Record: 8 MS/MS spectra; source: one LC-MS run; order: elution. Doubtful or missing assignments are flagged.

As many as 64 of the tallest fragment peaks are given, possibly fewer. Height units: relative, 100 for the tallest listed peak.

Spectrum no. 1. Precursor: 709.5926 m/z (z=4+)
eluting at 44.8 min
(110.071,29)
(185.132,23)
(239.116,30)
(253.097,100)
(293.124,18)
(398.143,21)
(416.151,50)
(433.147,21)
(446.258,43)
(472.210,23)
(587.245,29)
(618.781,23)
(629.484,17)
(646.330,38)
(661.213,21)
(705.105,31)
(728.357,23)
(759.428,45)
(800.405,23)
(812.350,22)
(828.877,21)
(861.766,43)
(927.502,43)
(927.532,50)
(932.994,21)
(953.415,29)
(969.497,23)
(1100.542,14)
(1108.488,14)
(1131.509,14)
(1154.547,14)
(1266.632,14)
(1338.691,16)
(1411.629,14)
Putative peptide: DHYGNPSSLHQFGTETHPAIAEALDK
Estimated confidence: strong, 90%
Mass error: +5.4 ppm
From protein: Cysteine desulfurase IscS (iscS, O25008)
What each peak is:
(110.071,29) = imm. H
(185.132,23) = int. AI
(239.116,30) = int. TH
(253.097,100) = b2
(293.124,18) = none
(398.143,21) = b3-H2O
(416.151,50) = b3
(433.147,21) = none
(446.258,43) = y4
(472.210,23) = none
(587.245,29) = none
(618.781,23) = b11++
(629.484,17) = none
(646.330,38) = y6
(661.213,21) = none
(705.105,31) = parent-H2O++++
(728.357,23) = none
(759.428,45) = y7
(800.405,23) = y15++
(812.350,22) = none
(828.877,21) = none
(861.766,43) = y24+++
(927.502,43) = y9
(927.532,50) = none
(932.994,21) = y17++
(953.415,29) = b9-H2O
(969.497,23) = none
(1100.542,14) = none
(1108.488,14) = b10
(1131.509,14) = none
(1154.547,14) = none
(1266.632,14) = none
(1338.691,16) = none
(1411.629,14) = none

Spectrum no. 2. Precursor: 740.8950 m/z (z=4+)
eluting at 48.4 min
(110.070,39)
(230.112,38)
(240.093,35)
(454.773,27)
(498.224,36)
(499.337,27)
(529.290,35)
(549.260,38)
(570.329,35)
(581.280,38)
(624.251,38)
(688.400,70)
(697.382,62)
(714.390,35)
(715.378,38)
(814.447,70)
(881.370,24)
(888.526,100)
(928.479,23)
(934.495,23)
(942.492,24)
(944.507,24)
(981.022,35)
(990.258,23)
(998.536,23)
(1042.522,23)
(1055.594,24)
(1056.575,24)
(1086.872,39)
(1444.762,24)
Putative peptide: VRSDLGSVQNQM[Oxidation]ISTVNNISITQVNVK
Estimated confidence: strong, 90%
Mass error: +3.8 ppm
From protein: Flagellin A (flaA, P0A0S1)
What each peak is:
(110.070,39) = none
(230.112,38) = int. TQ
(240.093,35) = none
(454.773,27) = none
(498.224,36) = none
(499.337,27) = none
(529.290,35) = none
(549.260,38) = none
(570.329,35) = y5-NH3
(581.280,38) = none
(624.251,38) = none
(688.400,70) = y6
(697.382,62) = b7-H2O
(714.390,35) = none
(715.378,38) = b7
(814.447,70) = b8
(881.370,24) = none
(888.526,100) = y8
(928.479,23) = none
(934.495,23) = none
(942.492,24) = b9
(944.507,24) = y17-NH3++
(981.022,35) = none
(990.258,23) = none
(998.536,23) = none
(1042.522,23) = none
(1055.594,24) = none
(1056.575,24) = b10
(1086.872,39) = none
(1444.762,24) = b13

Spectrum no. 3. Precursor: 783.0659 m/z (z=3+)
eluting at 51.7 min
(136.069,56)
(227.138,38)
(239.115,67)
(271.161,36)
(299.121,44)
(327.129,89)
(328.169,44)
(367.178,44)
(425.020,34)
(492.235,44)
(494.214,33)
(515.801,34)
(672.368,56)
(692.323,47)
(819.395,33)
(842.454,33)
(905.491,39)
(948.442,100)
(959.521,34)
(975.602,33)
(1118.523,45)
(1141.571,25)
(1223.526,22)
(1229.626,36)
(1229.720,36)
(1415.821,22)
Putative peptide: FGVSATPTVVAGAAVAGGAAAESEEK
Estimated confidence: weak, 60%
What each peak is:
(136.069,56) = none
(227.138,38) = none
(239.115,67) = none
(271.161,36) = none
(299.121,44) = none
(327.129,89) = none
(328.169,44) = none
(367.178,44) = none
(425.020,34) = none
(492.235,44) = y4
(494.214,33) = none
(515.801,34) = none
(672.368,56) = none
(692.323,47) = y6
(819.395,33) = none
(842.454,33) = b9-H2O
(905.491,39) = none
(948.442,100) = y10
(959.521,34) = b10
(975.602,33) = none
(1118.523,45) = y12
(1141.571,25) = none
(1223.526,22) = none
(1229.626,36) = b14
(1229.720,36) = none
(1415.821,22) = none

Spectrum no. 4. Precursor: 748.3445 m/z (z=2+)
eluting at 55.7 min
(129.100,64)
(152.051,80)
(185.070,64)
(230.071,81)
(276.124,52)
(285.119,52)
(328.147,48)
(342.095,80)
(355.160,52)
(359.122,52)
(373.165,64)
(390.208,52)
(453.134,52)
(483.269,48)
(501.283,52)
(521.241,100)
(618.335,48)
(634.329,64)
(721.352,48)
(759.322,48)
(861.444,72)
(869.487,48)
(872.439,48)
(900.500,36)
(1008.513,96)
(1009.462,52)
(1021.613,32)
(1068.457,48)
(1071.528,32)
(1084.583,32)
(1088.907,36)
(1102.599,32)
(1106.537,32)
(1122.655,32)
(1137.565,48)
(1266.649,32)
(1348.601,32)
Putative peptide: DNEEFLNLMNEK
Estimated confidence: very strong, 99%
Mass error: +5.6 ppm
From protein: Transcription termination factor Rho (rho, P56466)
What each peak is:
(129.100,64) = y1-H2O
(152.051,80) = none
(185.070,64) = none
(230.071,81) = b2
(276.124,52) = none
(285.119,52) = none
(328.147,48) = none
(342.095,80) = b3-NH3
(355.160,52) = none
(359.122,52) = b3
(373.165,64) = y3-NH3
(390.208,52) = y3
(453.134,52) = none
(483.269,48) = none
(501.283,52) = none
(521.241,100) = y4
(618.335,48) = none
(634.329,64) = y5
(721.352,48) = none
(759.322,48) = none
(861.444,72) = y7
(869.487,48) = none
(872.439,48) = none
(900.500,36) = none
(1008.513,96) = y8
(1009.462,52) = none
(1021.613,32) = none
(1068.457,48) = none
(1071.528,32) = none
(1084.583,32) = none
(1088.907,36) = none
(1102.599,32) = none
(1106.537,32) = none
(1122.655,32) = none
(1137.565,48) = y9
(1266.649,32) = y10
(1348.601,32) = none

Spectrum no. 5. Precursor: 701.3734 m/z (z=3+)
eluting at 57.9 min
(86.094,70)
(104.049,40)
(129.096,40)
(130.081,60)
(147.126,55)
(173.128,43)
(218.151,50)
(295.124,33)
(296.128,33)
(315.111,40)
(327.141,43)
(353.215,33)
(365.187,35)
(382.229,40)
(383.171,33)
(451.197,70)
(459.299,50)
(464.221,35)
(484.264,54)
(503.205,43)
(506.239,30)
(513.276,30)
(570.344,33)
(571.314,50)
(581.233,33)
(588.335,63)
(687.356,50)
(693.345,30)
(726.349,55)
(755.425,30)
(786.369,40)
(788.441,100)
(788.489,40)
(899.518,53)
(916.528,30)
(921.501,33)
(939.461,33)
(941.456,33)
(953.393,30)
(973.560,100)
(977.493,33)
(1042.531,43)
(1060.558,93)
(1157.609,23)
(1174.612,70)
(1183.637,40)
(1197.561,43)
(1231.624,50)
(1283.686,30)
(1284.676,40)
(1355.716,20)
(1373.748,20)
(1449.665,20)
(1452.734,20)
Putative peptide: GLMNSILAQNSGQSLEQIAK
Estimated confidence: strong, 90%
Mass error: +6.9 ppm
From protein: ATP-dependent Clp protease proteolytic subunit (clpP, P56156)
What each peak is:
(86.094,70) = imm. L/I
(104.049,40) = none
(129.096,40) = none
(130.081,60) = none
(147.126,55) = none
(173.128,43) = none
(218.151,50) = y2
(295.124,33) = none
(296.128,33) = none
(315.111,40) = none
(327.141,43) = none
(353.215,33) = none
(365.187,35) = none
(382.229,40) = none
(383.171,33) = none
(451.197,70) = none
(459.299,50) = y4
(464.221,35) = none
(484.264,54) = none
(503.205,43) = none
(506.239,30) = none
(513.276,30) = none
(570.344,33) = y5-H2O
(571.314,50) = y5-NH3
(581.233,33) = none
(588.335,63) = y5
(687.356,50) = y13++
(693.345,30) = none
(726.349,55) = none
(755.425,30) = none
(786.369,40) = none
(788.441,100) = y7
(788.489,40) = none
(899.518,53) = y8-NH3
(916.528,30) = y8
(921.501,33) = none
(939.461,33) = none
(941.456,33) = none
(953.393,30) = none
(973.560,100) = y9
(977.493,33) = none
(1042.531,43) = b10
(1060.558,93) = y10
(1157.609,23) = y11-NH3
(1174.612,70) = y11
(1183.637,40) = none
(1197.561,43) = none
(1231.624,50) = none
(1283.686,30) = none
(1284.676,40) = y12-H2O
(1355.716,20) = y13-H2O
(1373.748,20) = y13
(1449.665,20) = none
(1452.734,20) = none

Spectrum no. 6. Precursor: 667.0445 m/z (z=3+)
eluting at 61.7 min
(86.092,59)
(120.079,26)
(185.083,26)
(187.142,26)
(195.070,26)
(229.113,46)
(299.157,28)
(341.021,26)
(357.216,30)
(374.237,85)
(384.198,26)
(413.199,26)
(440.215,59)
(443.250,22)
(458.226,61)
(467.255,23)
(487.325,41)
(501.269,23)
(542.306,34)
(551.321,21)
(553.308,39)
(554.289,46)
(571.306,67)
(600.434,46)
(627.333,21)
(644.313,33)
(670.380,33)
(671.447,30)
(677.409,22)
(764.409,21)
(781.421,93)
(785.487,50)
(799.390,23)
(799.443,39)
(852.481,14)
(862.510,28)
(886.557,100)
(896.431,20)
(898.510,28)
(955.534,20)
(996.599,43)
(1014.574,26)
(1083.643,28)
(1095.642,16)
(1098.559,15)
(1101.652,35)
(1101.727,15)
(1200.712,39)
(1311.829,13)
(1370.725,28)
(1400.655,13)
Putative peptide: QTDLIVEVSQTNAIINIK
Estimated confidence: very strong, 99%
Mass error: +6.0 ppm
From protein: 2-dehydro-3-deoxyphosphooctonate aldolase (kdsA, A0ABD7CB21)
What each peak is:
(86.092,59) = none
(120.079,26) = none
(185.083,26) = none
(187.142,26) = none
(195.070,26) = none
(229.113,46) = none
(299.157,28) = none
(341.021,26) = none
(357.216,30) = y3-NH3
(374.237,85) = y3
(384.198,26) = none
(413.199,26) = none
(440.215,59) = b4-H2O
(443.250,22) = int. TDLI
(458.226,61) = b4
(467.255,23) = none
(487.325,41) = y4
(501.269,23) = none
(542.306,34) = y10-H2O++
(551.321,21) = y10++
(553.308,39) = b5-H2O
(554.289,46) = b5-NH3
(571.306,67) = b5
(600.434,46) = none
(627.333,21) = none
(644.313,33) = none
(670.380,33) = b6
(671.447,30) = y6
(677.409,22) = none
(764.409,21) = none
(781.421,93) = b7-H2O
(785.487,50) = y7
(799.390,23) = none
(799.443,39) = b7
(852.481,14) = none
(862.510,28) = none
(886.557,100) = y8
(896.431,20) = none
(898.510,28) = b8
(955.534,20) = none
(996.599,43) = y9-H2O
(1014.574,26) = y9
(1083.643,28) = y10-H2O
(1095.642,16) = none
(1098.559,15) = none
(1101.652,35) = y10
(1101.727,15) = none
(1200.712,39) = y11
(1311.829,13) = none
(1370.725,28) = none
(1400.655,13) = none

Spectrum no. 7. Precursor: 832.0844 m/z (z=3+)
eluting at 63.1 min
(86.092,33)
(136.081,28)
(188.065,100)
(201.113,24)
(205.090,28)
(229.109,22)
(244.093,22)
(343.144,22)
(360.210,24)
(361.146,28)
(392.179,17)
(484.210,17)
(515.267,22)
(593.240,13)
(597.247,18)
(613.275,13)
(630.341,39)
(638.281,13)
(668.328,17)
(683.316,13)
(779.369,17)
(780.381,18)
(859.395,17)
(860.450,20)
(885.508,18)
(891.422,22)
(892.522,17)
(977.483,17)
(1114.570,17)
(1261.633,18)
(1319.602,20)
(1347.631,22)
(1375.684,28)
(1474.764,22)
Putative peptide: GVITNEEAYRQNVGGEVLC[Carbamidomethyl]SIW
Estimated confidence: strong, 90%
Mass error: +14.2 ppm
From protein: Small ribosomal subunit protein uS8 (rpsH, P66621)
What each peak is:
(86.092,33) = none
(136.081,28) = imm. Y
(188.065,100) = none
(201.113,24) = none
(205.090,28) = y1
(229.109,22) = none
(244.093,22) = none
(343.144,22) = none
(360.210,24) = none
(361.146,28) = none
(392.179,17) = none
(484.210,17) = none
(515.267,22) = none
(593.240,13) = none
(597.247,18) = none
(613.275,13) = none
(630.341,39) = none
(638.281,13) = none
(668.328,17) = none
(683.316,13) = none
(779.369,17) = none
(780.381,18) = none
(859.395,17) = b16++
(860.450,20) = none
(885.508,18) = none
(891.422,22) = none
(892.522,17) = none
(977.483,17) = b9
(1114.570,17) = none
(1261.633,18) = b11
(1319.602,20) = none
(1347.631,22) = none
(1375.684,28) = b12
(1474.764,22) = b13

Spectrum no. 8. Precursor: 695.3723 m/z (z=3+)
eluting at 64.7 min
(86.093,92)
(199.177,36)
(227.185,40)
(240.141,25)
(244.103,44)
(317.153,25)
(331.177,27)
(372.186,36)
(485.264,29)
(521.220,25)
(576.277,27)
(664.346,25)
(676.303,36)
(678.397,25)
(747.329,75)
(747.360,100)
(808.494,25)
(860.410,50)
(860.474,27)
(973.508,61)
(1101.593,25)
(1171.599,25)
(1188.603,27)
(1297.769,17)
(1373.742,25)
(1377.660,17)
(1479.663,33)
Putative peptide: LIEELIANSQLIANEEER
Estimated confidence: strong, 90%
Mass error: +7.4 ppm
What each peak is:
(86.093,92) = a1
(199.177,36) = a2
(227.185,40) = b2
(240.141,25) = none
(244.103,44) = none
(317.153,25) = none
(331.177,27) = none
(372.186,36) = int. IEE
(485.264,29) = b4
(521.220,25) = none
(576.277,27) = none
(664.346,25) = none
(676.303,36) = y5
(678.397,25) = none
(747.329,75) = y6
(747.360,100) = none
(808.494,25) = none
(860.410,50) = y7
(860.474,27) = none
(973.508,61) = y8
(1101.593,25) = y9
(1171.599,25) = y10-NH3
(1188.603,27) = y10
(1297.769,17) = none
(1373.742,25) = none
(1377.660,17) = none
(1479.663,33) = none

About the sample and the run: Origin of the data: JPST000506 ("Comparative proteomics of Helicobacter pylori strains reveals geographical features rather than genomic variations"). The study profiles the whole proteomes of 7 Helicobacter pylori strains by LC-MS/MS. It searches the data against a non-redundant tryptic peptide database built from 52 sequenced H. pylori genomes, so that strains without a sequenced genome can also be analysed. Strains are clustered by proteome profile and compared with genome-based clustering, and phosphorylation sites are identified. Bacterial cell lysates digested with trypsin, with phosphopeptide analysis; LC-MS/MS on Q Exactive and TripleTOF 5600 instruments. Conditions of this sample: organism: Helicobacter pylori. Protease: trypsin.